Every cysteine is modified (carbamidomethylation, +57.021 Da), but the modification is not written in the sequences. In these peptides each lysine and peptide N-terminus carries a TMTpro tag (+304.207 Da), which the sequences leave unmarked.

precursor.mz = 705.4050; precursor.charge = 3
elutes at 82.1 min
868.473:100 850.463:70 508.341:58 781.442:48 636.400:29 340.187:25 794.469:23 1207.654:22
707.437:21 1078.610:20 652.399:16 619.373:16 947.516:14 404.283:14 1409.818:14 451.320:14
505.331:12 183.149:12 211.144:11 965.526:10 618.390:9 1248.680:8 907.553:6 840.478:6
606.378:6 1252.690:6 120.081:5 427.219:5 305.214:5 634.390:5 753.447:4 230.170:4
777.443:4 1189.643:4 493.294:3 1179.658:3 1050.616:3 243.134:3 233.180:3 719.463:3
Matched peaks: y1 +K 451.320, y2 +G 508.341, y3 +Q 636.400, y4 +A 707.437, y5 +S 794.469, y6 +L 907.553, b1 +V 404.283, b2 +T 505.331, b3 +F 652.399, b4 +E 781.442, b5 +S 868.473, b6 +P 965.526, b7 +L 1078.610, b8 +E 1207.654, y3-H2O 618.390, y3-NH3 619.373, y5-NH3 777.443, b3-H2O 634.390, b5-H2O 850.463, b6-H2O 947.516, b8-H2O 1189.643, a4 753.447, a5 840.478, a7 1050.616, a8 1179.658, internal PL-CO 183.149, internal PL 211.144, internal LE 243.134, internal PLE 340.187, internal ESPL 427.219, imm. F 120.081, cleaved tag 305.214
Call: VTFESPLELSAQGK
Estimated confidence: confident, 99%
Mass error: +0.7 ppm; Intensity explained: 93%; Bond coverage: 13 of 13; Precursor neutral mass: 2113.193 Da

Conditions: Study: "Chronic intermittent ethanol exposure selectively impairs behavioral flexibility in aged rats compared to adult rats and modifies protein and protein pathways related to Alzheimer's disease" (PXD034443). This sample is of Rattus norvegicus origin. Sample conditions: material: hippocampus; time: aged (70 weeks old at start); tmt mix: ethanol gavage and water gavage rats; fraction: 6. Peptides were produced with trypsin as the protease. Instrument used: Q Exactive HF.